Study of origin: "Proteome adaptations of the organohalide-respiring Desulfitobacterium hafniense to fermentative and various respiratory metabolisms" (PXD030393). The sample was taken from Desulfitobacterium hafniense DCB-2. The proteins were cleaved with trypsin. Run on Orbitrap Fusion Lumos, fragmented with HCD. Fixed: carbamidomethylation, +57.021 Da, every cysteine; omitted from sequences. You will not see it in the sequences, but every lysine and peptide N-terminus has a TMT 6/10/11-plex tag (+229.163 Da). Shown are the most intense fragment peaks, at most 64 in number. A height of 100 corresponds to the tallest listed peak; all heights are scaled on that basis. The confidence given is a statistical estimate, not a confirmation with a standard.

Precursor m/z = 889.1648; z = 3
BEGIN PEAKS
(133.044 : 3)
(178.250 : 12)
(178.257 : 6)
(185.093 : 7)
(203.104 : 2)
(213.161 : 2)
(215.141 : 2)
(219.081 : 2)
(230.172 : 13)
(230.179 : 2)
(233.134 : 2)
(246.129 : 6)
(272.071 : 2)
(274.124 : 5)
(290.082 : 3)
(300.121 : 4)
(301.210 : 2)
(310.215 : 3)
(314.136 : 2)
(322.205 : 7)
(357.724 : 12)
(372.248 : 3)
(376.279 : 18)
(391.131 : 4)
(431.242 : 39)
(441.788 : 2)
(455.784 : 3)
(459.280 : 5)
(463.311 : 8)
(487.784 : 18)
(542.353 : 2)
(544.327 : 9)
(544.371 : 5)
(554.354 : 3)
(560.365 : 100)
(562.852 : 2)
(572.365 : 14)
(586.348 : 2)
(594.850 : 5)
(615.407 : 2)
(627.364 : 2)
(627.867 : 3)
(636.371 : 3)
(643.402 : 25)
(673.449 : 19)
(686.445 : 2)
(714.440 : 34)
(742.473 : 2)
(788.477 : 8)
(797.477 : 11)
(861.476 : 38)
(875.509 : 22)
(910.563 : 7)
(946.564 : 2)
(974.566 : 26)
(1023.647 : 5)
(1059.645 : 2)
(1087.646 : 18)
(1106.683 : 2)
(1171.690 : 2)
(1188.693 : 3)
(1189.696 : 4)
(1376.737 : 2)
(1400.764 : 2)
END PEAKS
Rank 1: AASIAAM(+15.99)LLTTECLVSDIPSK - 0.95
Elemental formula: C110[13C]8H203N25[15N]2O37S2
Calculated mass: 2664.4484 Da
Mass error: +9.1 ppm
Explained intensity: 76%
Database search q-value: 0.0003
Taxon: Desulfitobacterium hafniense
Stretches of unproven order: E12-V15
Peak labels: imm(C(cam)) = 133.044, int PS = 185.093, int TT = 203.104, int LV = 213.161, int LT = 215.141, int AM(+15.99) = 219.081, intact tag = 230.172, int CL-CO = 246.129, int EC-H2O = 272.071, int CL = 274.124, int EC = 290.082, b1 = 301.210, b2 = 372.248, y1 = 376.279, int TEC = 391.131, b3 = 459.280, y2 = 463.311, y3-H2O = 542.353, a4 = 544.371, b4-H2O = 554.354, y3 = 560.365, b4 = 572.365, a5 = 615.407, b5 = 643.402, y4 = 673.449, a6 = 686.445, b6 = 714.440, y5 = 788.477, b7-CH4SO = 797.477, b7 = 861.476, y6 = 875.509, b8-CH4SO = 910.563, a8 = 946.564, b8 = 974.566, b9-CH4SO = 1023.647, a9 = 1059.645, b9 = 1087.646, b10 = 1188.693, b10 M+1 = 1189.696, y10 = 1376.737, b12-H2O = 1400.764